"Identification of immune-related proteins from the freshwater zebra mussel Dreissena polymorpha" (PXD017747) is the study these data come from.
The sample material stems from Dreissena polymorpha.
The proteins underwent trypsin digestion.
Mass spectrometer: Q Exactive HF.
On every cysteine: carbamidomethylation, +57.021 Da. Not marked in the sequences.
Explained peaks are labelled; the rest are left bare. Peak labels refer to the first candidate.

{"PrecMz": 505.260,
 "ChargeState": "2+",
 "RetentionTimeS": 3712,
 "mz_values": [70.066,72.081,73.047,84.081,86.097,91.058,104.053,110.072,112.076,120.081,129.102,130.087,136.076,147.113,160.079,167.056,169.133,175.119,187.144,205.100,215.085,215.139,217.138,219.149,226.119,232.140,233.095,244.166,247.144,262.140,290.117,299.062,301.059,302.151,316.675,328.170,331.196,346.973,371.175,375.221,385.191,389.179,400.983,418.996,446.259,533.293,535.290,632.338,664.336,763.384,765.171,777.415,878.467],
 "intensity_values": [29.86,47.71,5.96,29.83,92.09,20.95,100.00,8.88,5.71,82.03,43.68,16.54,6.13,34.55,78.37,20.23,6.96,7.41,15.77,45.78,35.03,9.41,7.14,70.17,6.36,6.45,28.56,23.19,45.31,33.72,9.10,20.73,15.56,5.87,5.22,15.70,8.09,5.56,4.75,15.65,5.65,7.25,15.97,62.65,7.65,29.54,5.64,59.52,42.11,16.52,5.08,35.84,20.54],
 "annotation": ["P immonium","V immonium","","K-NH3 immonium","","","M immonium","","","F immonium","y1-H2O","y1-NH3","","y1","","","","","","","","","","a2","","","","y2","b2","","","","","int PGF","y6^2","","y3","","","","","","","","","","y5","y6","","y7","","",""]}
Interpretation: VFMPGFSPK
How sure: 90%
PTMs: none
Calculated mass: 1008.5103 Da
Backbone bonds with an ion: 6 of 8
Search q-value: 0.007
Organism: Dreissena polymorpha
Order taken from the database: V1-F2, G5-F6